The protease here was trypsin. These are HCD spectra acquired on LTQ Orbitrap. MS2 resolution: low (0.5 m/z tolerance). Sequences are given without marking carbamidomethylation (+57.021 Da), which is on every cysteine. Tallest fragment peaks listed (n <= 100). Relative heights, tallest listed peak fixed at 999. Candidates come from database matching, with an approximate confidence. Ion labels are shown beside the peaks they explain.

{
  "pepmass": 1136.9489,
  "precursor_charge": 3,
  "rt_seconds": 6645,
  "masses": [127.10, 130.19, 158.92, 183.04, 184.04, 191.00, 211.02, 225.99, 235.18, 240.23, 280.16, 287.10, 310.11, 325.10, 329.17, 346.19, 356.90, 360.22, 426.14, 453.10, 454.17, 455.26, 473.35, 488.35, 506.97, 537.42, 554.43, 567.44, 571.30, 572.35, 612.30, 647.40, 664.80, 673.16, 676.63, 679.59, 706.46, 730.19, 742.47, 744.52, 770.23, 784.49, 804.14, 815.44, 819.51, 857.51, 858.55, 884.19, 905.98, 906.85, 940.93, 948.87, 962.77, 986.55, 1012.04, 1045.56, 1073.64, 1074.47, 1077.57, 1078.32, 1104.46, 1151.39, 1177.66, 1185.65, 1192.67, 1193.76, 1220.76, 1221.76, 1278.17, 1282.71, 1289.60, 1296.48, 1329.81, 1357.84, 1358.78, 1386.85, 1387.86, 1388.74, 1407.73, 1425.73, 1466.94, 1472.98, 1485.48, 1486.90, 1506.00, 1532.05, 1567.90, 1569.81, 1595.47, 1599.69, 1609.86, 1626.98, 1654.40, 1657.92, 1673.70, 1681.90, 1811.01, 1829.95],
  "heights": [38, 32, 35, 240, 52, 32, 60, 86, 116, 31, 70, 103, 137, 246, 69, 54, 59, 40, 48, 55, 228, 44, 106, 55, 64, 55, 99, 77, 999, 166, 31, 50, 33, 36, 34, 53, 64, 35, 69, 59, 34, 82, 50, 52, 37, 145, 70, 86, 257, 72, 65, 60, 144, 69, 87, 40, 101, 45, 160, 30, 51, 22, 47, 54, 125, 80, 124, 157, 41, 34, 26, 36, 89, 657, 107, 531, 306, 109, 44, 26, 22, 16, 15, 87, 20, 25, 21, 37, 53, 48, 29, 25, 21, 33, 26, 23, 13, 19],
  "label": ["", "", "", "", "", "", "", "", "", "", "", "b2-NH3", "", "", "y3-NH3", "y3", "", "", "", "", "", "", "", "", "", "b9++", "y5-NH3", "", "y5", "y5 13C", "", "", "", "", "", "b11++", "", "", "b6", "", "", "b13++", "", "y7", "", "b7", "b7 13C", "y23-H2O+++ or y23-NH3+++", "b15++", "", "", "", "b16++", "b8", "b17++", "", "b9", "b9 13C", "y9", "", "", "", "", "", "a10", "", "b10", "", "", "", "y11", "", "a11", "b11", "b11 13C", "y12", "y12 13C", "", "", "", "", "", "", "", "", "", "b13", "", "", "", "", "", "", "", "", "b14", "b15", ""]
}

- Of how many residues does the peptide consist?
  It has 29 residues.

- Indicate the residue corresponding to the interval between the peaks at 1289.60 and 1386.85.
  Peak-to-peak difference 97.25; matches proline (P), residue mass 97.05.

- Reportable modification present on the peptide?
  The answer is no.

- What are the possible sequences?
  {"FRIVLLDESFHPLNELVPLVYVEDPKGNR": "confident"}

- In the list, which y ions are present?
  y3, y5, y7, y9, y11 and y12.

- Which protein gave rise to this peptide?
  Alpha-2-macroglobulin (A2M, Q7SIH1, Bos taurus), residues 146 to 174.